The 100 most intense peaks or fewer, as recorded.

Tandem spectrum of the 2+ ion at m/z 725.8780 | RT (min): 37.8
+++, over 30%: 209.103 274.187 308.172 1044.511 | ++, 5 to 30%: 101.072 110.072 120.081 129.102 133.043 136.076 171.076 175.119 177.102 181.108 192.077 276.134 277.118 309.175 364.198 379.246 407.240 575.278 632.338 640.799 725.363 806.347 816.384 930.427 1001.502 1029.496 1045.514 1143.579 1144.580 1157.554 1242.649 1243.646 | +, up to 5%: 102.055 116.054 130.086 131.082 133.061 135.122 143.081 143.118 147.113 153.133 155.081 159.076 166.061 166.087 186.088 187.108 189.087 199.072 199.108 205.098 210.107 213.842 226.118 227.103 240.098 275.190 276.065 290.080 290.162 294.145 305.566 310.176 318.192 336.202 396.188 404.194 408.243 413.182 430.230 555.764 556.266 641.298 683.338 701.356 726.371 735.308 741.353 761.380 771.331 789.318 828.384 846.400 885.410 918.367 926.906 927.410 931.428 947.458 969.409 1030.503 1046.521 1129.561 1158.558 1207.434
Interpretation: AHVVPWETAADVR - 0.99
Elemental formula: C65H99N19O19
Monoisotopic mass: 1449.7365 Da
Bonds covered: 8 of 12
Observed mass: 1449.741 Da
Stretches of unproven order: A1-H2, T8-D11
Explained peaks:
b3 308.172
b2 209.103
y9 1044.511
y2 274.187
y9 isotope 1045.514
b4 407.240
y10 1143.579
y1 175.119
b3 isotope 309.175
y11 1242.649
Imm-H 110.072
y10 isotope 1144.580
y8-NH3 930.427
a2 181.108
y11 isotope 1243.646
a4 379.246
y6 632.338
b2 isotope 210.107
Imm-E 102.055
y2 isotope 275.190
y8 947.458
b3-H2O 290.162
y8-NH3 isotope 931.428
y9 2nd isotope 1046.521
int. PWE 413.182
b4 isotope 408.243
y7 761.380
int. AA 143.081
int. HVV 336.202
b3 2nd isotope 310.176

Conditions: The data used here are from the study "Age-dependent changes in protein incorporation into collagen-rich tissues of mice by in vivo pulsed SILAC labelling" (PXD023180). Species of origin: Mus musculus. Sample conditions: treatment: pulsed SILAC heavy lysine diet. Proteolysis: trypsin. Fragmentation was done with HCD.